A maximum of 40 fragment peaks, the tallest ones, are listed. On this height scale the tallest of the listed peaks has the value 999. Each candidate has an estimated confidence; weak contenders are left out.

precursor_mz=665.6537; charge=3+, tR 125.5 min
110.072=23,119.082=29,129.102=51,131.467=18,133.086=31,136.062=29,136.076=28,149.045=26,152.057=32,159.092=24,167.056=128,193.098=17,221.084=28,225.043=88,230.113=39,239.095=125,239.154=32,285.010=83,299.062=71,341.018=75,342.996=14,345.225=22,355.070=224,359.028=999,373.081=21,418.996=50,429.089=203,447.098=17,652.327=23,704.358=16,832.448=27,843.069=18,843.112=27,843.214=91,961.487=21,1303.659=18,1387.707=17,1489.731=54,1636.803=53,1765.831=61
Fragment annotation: y(3) +GLR = 345.225, y(6) +ETE = 704.358, y(7) +K = 832.448, y(8) +E = 961.487, y(11) +DNL = 1303.659, y(11)^2 = 652.327, y(12) +W = 1489.731, y(13) +F = 1636.803, y(14) +E = 1765.831, b(2) +TQ = 230.113, Imm-W = 159.092
Best candidate: TQEFWDNLEKETEGLR (90%)
Elemental formula: C87H131N23O31
Monoisotopic mass: 1993.9381 Da
Intensity explained: 12%
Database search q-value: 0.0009
Protein match: Apolipoprotein A-I (APOA1, P02647)
Observed mass: 1993.939 Da

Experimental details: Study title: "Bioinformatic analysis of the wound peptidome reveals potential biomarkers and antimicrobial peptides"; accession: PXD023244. The analysed material came from Homo sapiens. Prep note: protease digestion skipped.